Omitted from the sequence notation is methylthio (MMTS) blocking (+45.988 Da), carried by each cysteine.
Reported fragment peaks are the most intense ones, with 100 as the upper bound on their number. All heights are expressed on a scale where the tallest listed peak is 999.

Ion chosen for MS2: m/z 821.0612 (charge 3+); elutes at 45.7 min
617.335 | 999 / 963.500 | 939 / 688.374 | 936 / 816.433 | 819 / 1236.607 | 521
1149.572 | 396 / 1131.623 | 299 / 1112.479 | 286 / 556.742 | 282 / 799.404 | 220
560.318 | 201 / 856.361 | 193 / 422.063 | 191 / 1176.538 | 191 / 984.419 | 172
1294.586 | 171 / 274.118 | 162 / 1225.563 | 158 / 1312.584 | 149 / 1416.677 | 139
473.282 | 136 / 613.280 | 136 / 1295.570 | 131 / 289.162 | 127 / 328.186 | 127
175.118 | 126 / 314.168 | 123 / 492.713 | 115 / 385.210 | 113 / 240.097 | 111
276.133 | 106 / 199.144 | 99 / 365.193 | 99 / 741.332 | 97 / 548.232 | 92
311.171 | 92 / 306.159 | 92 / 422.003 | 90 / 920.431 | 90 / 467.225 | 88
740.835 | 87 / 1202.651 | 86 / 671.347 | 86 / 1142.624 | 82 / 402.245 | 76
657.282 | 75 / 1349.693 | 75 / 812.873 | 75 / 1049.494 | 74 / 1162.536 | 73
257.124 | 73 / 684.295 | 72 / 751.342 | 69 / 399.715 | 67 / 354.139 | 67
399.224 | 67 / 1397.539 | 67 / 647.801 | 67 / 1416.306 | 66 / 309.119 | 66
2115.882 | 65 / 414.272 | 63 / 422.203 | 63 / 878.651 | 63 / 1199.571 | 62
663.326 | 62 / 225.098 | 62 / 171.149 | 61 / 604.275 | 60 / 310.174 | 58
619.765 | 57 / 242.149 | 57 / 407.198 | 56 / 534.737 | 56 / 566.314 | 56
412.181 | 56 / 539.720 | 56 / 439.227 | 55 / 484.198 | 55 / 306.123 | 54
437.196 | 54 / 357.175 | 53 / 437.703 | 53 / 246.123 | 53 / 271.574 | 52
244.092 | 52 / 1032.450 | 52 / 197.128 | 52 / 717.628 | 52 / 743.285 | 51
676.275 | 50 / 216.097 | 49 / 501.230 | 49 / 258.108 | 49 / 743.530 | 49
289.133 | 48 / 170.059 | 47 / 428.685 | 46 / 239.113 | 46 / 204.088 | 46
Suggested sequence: LNHTM[+15.9949]NEQQISWFQAGSALNR (confidence 0.99)
Calculated mass: 2460.1604 Da
Precursor error: +0.5 ppm
Bond coverage: 16 of 20
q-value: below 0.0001
From protein: Aconitate hydratase, mitochondrial (LOC103510188, A0A3Q0IZI1)
Position in protein: 760-780
Species: Diaphorina citri
Assignments: 175.118 y1; 216.097 internal AGS; 239.113 internal HT; 240.097 internal EQ-H2O; 242.149 internal QI; 244.092 internal NE; 246.123 internal SW-CO; 257.124 internal QQ; 258.108 internal EQ; 274.118 internal SW; 276.133 internal FQ; 289.162 y2; 365.193 b3; 399.715 y8-H2O++; 402.245 y3; 428.685 b7++; 473.282 y4; 484.198 b8-NH3++; 492.713 b8++; 548.232 b9-NH3++; 556.742 b9++; 560.318 y5; 604.275 b10-H2O++; 613.280 b5; 617.335 y6; 647.801 b11-H2O++; 671.347 y7-NH3; 688.374 y7; 740.835 b12-H2O++; 741.332 b12-NH3++; 799.404 y8-NH3; 816.433 y8; 856.361 b7; 963.500 y9; 984.419 b8; 1112.479 b9; 1149.572 y10; 1225.563 b10; 1236.607 y11; 1294.586 b11-H2O; 1295.570 b11-NH3; 1312.584 b11; 1349.693 y12

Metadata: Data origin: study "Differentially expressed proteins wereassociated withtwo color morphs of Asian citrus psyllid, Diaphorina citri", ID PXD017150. The sample was sourced from Diaphorina citri. Peptides were produced with trypsin as the protease. Instrument | Q Exactive.